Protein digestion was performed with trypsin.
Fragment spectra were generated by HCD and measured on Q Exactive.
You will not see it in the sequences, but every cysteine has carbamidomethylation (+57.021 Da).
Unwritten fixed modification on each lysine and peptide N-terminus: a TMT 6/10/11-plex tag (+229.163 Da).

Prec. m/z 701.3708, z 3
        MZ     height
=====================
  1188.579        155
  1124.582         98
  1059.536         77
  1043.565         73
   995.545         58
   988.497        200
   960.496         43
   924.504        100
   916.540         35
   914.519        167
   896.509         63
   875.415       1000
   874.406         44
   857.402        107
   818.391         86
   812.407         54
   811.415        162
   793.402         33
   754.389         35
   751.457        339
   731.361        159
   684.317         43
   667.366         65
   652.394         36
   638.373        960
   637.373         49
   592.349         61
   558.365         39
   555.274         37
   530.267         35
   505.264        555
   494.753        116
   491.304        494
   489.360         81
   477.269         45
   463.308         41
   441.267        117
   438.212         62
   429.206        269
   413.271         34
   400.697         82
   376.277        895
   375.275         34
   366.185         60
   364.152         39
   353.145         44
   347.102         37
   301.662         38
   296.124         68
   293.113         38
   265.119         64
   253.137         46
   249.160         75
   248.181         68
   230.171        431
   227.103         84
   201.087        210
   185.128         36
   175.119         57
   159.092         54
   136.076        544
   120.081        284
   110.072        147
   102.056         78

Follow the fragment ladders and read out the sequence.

The neutral mass calculated from the precursor m/z 701.3708 and charge 3+ is 2101.091 Da.

y ladder (C-terminus first), start = water + proton (19.018):
y1 376.277: +357.259 = K(+229.16)
y2 491.304: +115.027 = D
y3 638.373: +147.069 = F
y4 751.457: +113.084 = L/I
y5 914.519: +163.062 = Y
y6 1043.565: +129.046 = E
Taking the last y ion from MH+ leaves 1058.53 = a stretch of undetermined residues

Beginning at a proton (1.007), read the b ions from the N-terminus:
b 505.264: +504.257 = perhaps M(+15.99) + Q, after taking off the terminal +229.16 (order unknown)
b 731.361: +226.097 = perhaps E + P (order unknown)
b 818.391: +87.030 = S
b 875.415: +57.024 = G
b 988.497: +113.082 = L/I
b 1059.536: +71.039 = A
b 1188.579: +129.043 = E

The steps fix [504.257 Da][226.097 Da]SGLAEYLFDK, where a mass stands for residues that they leave open. Mass does not tell L from I, so L stands for either.

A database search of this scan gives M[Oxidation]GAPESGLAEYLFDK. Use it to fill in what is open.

The gap of 504.257 is [TMT6plex]-M[Oxidation]GA, calculated 504.257.
The gap of 226.097 is PE, calculated 226.095.
Its calculated mass is 2101.081 Da, and the precursor gives 2101.091.

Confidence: very high
Marked peaks:
* 102.056 = imm. E
* 120.081 = imm. F
* 136.076 = imm. Y
* 185.128 = int. LA
* 201.087 = int. AE
* 227.103 = int. PE
* 230.171 = cleaved tag
* 265.119 = int. EY-CO
* 293.113 = int. EY
* 364.152 = int. AEY
* 376.277 = y1+
* 441.267 = b3-CH4SO+
* 477.269 = a3+
* 491.304 = y2+
* 505.264 = b3+
* 638.373 = y3+
* 667.366 = b5-CH4SO+
* 731.361 = b5+
* 751.457 = y4+
* 811.415 = b7-CH4SO+
* 818.391 = b6+
* 857.402 = b7-H2O+
* 875.415 = b7+
* 896.509 = y5-H2O+
* 914.519 = y5+
* 924.504 = b8-CH4SO+
* 988.497 = b8+
* 1043.565 = y6+
* 1059.536 = b9+
* 1124.582 = b10-CH4SO+
* 1188.579 = b10+